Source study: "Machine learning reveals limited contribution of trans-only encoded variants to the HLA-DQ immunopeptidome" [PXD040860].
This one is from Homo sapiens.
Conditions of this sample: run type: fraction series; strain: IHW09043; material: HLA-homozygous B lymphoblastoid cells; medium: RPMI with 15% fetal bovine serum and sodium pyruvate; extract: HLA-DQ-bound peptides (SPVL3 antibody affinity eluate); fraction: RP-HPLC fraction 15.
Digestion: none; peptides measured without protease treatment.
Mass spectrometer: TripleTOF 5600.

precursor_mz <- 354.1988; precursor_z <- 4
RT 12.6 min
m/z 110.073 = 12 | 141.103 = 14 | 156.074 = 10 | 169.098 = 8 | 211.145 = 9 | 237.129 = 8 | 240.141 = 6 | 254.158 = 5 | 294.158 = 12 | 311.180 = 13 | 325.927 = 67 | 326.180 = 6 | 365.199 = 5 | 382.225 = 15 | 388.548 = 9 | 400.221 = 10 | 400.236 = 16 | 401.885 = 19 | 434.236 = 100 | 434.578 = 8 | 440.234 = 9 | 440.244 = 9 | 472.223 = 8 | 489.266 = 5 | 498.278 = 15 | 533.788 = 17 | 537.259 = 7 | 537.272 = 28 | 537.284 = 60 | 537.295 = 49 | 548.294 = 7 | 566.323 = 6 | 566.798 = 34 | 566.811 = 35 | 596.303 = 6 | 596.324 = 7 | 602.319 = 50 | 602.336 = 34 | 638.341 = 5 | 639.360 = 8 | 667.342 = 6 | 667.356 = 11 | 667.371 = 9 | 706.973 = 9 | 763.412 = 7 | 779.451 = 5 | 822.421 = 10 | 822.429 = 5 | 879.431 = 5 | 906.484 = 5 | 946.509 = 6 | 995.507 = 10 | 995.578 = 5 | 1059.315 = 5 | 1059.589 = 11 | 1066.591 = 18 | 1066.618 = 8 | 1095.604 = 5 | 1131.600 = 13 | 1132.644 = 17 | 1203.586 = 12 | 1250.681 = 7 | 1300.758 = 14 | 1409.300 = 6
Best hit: LPAGPRPSTPGRAH (99%)
Calculated mass: 1412.7637 Da; Precursor mass error: +1.7 ppm; Bonds covered: 8 of 13; From protein: C-C chemokine receptor type 10 (CCR10, P46092); Residues: 146-159; Species: Homo sapiens; Neutral mass: 1412.766 Da
Identified fragments:
156.074 y1 +H
440.234 y4 +GRA
537.284 y5 +P
638.341 y6 +T
822.421 y8 +PS
566.798 y11++ +GPR
1203.586 y12 +A
602.319 y12++
401.885 y12+++
434.236 y13+++ +P
325.927 y13++++
211.145 b2 +LP
365.199 y3-H2O
311.180 int(GPR)
382.225 int(AGPR)
110.073 imm(H)
326.180 y13++++ isotope
434.578 y13+++ isotope